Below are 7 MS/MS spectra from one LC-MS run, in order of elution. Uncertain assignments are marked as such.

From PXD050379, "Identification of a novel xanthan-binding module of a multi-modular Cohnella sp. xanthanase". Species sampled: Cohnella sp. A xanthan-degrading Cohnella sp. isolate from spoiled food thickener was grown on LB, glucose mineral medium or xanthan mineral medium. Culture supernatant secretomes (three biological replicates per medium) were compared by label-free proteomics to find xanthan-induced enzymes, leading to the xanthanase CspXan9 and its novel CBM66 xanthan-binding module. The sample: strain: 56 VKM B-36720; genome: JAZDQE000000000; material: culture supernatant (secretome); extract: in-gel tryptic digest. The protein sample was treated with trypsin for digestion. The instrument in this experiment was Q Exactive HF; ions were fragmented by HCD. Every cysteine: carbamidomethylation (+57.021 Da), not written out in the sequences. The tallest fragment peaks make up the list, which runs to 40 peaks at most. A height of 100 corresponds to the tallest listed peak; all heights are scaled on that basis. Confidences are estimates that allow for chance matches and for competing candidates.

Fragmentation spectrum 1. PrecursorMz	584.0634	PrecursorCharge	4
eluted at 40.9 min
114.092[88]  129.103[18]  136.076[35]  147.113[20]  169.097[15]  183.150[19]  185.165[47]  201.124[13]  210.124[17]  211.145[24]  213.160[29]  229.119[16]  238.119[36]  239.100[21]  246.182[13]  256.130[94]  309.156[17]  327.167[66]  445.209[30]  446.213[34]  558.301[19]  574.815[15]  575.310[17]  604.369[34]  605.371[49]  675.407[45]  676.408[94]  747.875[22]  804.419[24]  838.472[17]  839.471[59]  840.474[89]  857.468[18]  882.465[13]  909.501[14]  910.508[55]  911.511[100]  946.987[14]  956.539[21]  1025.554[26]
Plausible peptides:
1. LVVEEGVINVERPSD[+14.0157]NKEHR 15%
2. LVVEEGVINVE[+14.0157]RPSDNKEHR 10%
3. LVVEEGVINVERPSDNKE[+14.0157]HR 5%
4. LVVEEGVINVER[+14.0157]PSDNKEHR 5%
Positional isomers that this scan does not fully resolve.
Peak labels (top candidate):
114.092[88](n/a)  129.103[18](n/a)  136.076[35](n/a)  147.113[20](n/a)  169.097[15](n/a)  183.150[19](n/a)  185.165[47](a(2))  201.124[13](n/a)  210.124[17](n/a)  211.145[24](n/a)  213.160[29](b(2))  229.119[16](n/a)  238.119[36](n/a)  239.100[21](n/a)  246.182[13](n/a)  256.130[94](n/a)  309.156[17](n/a)  327.167[66](n/a)  445.209[30](n/a)  446.213[34](n/a)  558.301[19](n/a)  574.815[15](n/a)  575.310[17](n/a)  604.369[34](n/a)  605.371[49](n/a)  675.407[45](n/a)  676.408[94](n/a)  747.875[22](y(12) 2+)  804.419[24](y(13) 2+)  838.472[17](n/a)  839.471[59](n/a)  840.474[89](n/a)  857.468[18](n/a)  882.465[13](y(15) 2+)  909.501[14](n/a)  910.508[55](n/a)  911.511[100](n/a)  946.987[14](y(16) 2+)  956.539[21](n/a)  1025.554[26](n/a)

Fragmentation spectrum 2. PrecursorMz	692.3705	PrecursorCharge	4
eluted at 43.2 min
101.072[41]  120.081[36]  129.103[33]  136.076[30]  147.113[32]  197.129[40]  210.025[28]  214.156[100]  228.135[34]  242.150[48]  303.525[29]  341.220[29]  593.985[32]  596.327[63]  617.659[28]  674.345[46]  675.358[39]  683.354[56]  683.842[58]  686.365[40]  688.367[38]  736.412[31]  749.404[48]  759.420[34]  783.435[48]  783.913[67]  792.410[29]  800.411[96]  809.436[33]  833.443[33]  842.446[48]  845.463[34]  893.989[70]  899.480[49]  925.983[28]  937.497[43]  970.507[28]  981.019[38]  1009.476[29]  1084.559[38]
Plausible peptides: not identified

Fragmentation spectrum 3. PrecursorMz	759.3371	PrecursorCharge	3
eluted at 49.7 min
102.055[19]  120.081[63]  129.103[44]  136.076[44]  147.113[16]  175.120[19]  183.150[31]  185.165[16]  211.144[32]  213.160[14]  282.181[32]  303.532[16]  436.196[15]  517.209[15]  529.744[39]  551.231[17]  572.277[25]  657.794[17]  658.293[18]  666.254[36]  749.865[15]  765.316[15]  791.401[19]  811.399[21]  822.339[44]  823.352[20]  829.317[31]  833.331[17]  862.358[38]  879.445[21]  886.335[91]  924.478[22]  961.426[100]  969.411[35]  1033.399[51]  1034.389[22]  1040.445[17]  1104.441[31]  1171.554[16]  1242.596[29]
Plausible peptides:
1. KPGGDYEDVPLAFGYDDNM[+15.9949]R with an M+1 precursor 99%
Explained intensity: 76% | Bonds covered: 11 of 19 | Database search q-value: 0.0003
Peak labels:
102.055[19](immonium E)  120.081[63](immonium F)  129.103[44](n/a)  136.076[44](immonium Y)  147.113[16](n/a)  175.120[19](y(1))  183.150[31](int PL-CO)  185.165[16](n/a)  211.144[32](int PL)  213.160[14](n/a)  282.181[32](int PLA)  303.532[16](n/a)  436.196[15](y(3))  517.209[15](y(8) 2+)  529.744[39](b(10) 2+)  551.231[17](y(4))  572.277[25](n/a)  657.794[17](y(11) 2+)  658.293[18](y(11) 2+ M+1)  666.254[36](y(5))  749.865[15](n/a)  765.316[15](y(6)-CH4SO)  791.401[19](n/a)  811.399[21](n/a)  822.339[44](y(7)-CH4SO)  823.352[20](n/a)  829.317[31](y(6))  833.331[17](n/a)  862.358[38](b(8))  879.445[21](n/a)  886.335[91](y(7))  924.478[22](n/a)  961.426[100](b(9))  969.411[35](y(8)-CH4SO)  1033.399[51](y(8))  1034.389[22](n/a)  1040.445[17](y(9)-CH4SO)  1104.441[31](y(9))  1171.554[16](b(11))  1242.596[29](b(12))

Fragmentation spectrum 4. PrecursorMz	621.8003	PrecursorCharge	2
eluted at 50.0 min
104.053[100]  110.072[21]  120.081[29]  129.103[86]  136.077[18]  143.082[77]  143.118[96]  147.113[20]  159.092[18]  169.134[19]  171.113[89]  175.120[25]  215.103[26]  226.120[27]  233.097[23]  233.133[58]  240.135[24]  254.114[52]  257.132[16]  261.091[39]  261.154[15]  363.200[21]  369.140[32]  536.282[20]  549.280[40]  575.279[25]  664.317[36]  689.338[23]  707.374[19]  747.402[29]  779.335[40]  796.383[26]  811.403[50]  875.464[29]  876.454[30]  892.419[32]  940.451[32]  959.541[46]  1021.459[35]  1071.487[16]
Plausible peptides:
1. GLMEFQEM[+15.9949]LK with an M+1 precursor 99%
Explained intensity: 41% | Bonds covered: 5 of 9 | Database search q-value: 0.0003
Peak labels:
104.053[100](immonium M)  110.072[21](n/a)  120.081[29](immonium F)  129.103[86](y(1)-H2O)  136.077[18](n/a)  143.082[77](n/a)  143.118[96](a(2))  147.113[20](y(1))  159.092[18](n/a)  169.134[19](n/a)  171.113[89](b(2))  175.120[25](n/a)  215.103[26](n/a)  226.120[27](n/a)  233.097[23](n/a)  233.133[58](n/a)  240.135[24](n/a)  254.114[52](n/a)  257.132[16](n/a)  261.091[39](n/a)  261.154[15](n/a)  363.200[21](n/a)  369.140[32](n/a)  536.282[20](y(4))  549.280[40](n/a)  575.279[25](n/a)  664.317[36](n/a)  689.338[23](n/a)  707.374[19](n/a)  747.402[29](y(6)-CH4SO)  779.335[40](n/a)  796.383[26](n/a)  811.403[50](y(6))  875.464[29](n/a)  876.454[30](y(7)-CH4SO)  892.419[32](n/a)  940.451[32](y(7))  959.541[46](n/a)  1021.459[35](n/a)  1071.487[16](y(8))

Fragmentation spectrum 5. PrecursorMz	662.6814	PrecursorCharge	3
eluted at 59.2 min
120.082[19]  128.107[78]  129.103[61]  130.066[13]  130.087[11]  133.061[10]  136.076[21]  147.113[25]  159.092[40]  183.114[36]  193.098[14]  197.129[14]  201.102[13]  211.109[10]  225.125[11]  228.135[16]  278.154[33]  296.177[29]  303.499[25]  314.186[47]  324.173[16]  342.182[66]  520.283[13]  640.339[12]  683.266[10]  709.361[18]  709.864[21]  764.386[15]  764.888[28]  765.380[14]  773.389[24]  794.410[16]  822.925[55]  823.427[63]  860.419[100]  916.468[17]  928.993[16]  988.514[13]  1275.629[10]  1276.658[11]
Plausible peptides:
1. [+42.0106]-IWVQAATWKPGADIEMK 75%
Peak labels:
120.082[19](n/a)  128.107[78](a(1))  129.103[61](y(1)-H2O)  130.066[13](n/a)  130.087[11](y(1)-NH3)  133.061[10](n/a)  136.076[21](n/a)  147.113[25](y(1))  159.092[40](immonium W)  183.114[36](n/a)  193.098[14](n/a)  197.129[14](n/a)  201.102[13](n/a)  211.109[10](n/a)  225.125[11](n/a)  228.135[16](int VQ)  278.154[33](y(2))  296.177[29](n/a)  303.499[25](n/a)  314.186[47](a(2))  324.173[16](b(2)-H2O)  342.182[66](b(2))  520.283[13](y(4))  640.339[12](n/a)  683.266[10](n/a)  709.361[18](y(13) 2+)  709.864[21](y(13) 2+ M+1)  764.386[15](y(14)-H2O 2+)  764.888[28](y(14)-H2O 2+ M+1)  765.380[14](n/a)  773.389[24](y(14) 2+)  794.410[16](n/a)  822.925[55](y(15) 2+)  823.427[63](y(15) 2+ M+1)  860.419[100](y(8))  916.468[17](n/a)  928.993[16](n/a)  988.514[13](y(9))  1275.629[10](n/a)  1276.658[11](n/a)

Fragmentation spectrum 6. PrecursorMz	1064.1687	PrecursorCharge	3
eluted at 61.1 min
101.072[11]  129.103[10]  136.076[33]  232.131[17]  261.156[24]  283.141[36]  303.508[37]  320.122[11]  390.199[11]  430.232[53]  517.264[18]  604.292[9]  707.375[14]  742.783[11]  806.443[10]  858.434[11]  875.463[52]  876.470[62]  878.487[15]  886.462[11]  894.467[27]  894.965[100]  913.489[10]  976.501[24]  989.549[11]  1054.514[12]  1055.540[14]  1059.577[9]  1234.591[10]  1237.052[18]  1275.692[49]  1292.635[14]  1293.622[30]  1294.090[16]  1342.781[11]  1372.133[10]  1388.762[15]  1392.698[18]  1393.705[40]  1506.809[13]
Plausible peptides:
1. DTDRDNFM[+15.9949]SADEAQAYGLIDKVISSPTNV with an M+2 precursor 75%
2. DTDRDNFM[+15.9949]SADEAQ[+0.9840]AYGLIDKVISSPTNV with an M+1 precursor 5%
Deamidation and a 13C precursor both add about 1 Da.
Peak labels (top candidate):
101.072[11](immonium Q)  129.103[10](n/a)  136.076[33](immonium Y)  232.131[17](y(2))  261.156[24](n/a)  283.141[36](n/a)  303.508[37](n/a)  320.122[11](n/a)  390.199[11](n/a)  430.232[53](y(4))  517.264[18](y(5))  604.292[9](y(6))  707.375[14](n/a)  742.783[11](b(13) 2+)  806.443[10](n/a)  858.434[11](n/a)  875.463[52](n/a)  876.470[62](n/a)  878.487[15](n/a)  886.462[11](n/a)  894.467[27](n/a)  894.965[100](n/a)  913.489[10](n/a)  976.501[24](n/a)  989.549[11](n/a)  1054.514[12](n/a)  1055.540[14](n/a)  1059.577[9](y(10))  1234.591[10](n/a)  1237.052[18](n/a)  1275.692[49](n/a)  1292.635[14](n/a)  1293.622[30](y(24) 2+)  1294.090[16](n/a)  1342.781[11](y(13))  1372.133[10](n/a)  1388.762[15](n/a)  1392.698[18](n/a)  1393.705[40](n/a)  1506.809[13](n/a)

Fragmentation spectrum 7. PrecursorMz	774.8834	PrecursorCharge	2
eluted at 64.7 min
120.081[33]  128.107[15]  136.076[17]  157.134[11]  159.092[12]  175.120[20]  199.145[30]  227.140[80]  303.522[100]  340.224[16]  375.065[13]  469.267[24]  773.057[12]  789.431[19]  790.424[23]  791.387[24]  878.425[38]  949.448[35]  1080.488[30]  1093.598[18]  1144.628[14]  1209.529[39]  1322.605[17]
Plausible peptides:
1. [+42.0106]-LAIEMASPFGWER 85%
Explained intensity: 64% | Bonds covered: 7 of 12 | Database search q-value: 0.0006
Peak labels:
120.081[33](immonium F)  128.107[15](a(1))  136.076[17](n/a)  157.134[11](n/a)  159.092[12](immonium W)  175.120[20](y(1))  199.145[30](a(2))  227.140[80](b(2))  303.522[100](n/a)  340.224[16](b(3))  375.065[13](n/a)  469.267[24](b(4))  773.057[12](n/a)  789.431[19](n/a)  790.424[23](n/a)  791.387[24](y(6))  878.425[38](y(7))  949.448[35](y(8))  1080.488[30](y(9))  1093.598[18](n/a)  1144.628[14](n/a)  1209.529[39](y(10))  1322.605[17](y(11))